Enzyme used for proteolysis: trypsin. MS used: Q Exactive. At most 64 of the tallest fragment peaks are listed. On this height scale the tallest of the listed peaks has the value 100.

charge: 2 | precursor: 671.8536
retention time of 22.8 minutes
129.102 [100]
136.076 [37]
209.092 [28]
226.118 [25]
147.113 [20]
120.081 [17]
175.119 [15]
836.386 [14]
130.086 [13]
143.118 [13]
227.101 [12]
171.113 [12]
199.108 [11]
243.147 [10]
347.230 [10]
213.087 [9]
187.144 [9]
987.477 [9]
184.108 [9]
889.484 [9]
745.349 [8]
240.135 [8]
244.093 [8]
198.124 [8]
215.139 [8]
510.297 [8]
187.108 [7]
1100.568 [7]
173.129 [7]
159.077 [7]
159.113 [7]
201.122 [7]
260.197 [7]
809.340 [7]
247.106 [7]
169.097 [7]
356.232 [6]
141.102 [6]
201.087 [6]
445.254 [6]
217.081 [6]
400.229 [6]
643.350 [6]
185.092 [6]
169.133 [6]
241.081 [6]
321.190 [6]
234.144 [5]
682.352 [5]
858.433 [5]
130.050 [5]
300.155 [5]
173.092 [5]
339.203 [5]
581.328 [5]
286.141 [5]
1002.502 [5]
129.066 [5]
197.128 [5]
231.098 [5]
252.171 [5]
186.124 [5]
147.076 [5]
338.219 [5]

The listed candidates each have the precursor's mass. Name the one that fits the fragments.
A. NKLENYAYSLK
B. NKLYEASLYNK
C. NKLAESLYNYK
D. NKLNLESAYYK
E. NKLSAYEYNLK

NKLENYAYSLK, listed as A. The b and y ion matches total 11 for A, 5 for B, 6 for C, 5 for D and 6 for E.

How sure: 99%
Peak annotations: 129.102 y1-H2O; 136.076 imm. Y; 226.118 b2-NH3; 147.113 y1; 130.086 y1-NH3; 243.147 b2; 347.230 y3; 987.477 y8; 745.349 b6-NH3; 510.297 y4; 1100.568 y9; 260.197 y2; 356.232 b3; 858.433 y7; 300.155 b5++; 339.203 b3-NH3; 581.328 y5; 338.219 b3-H2O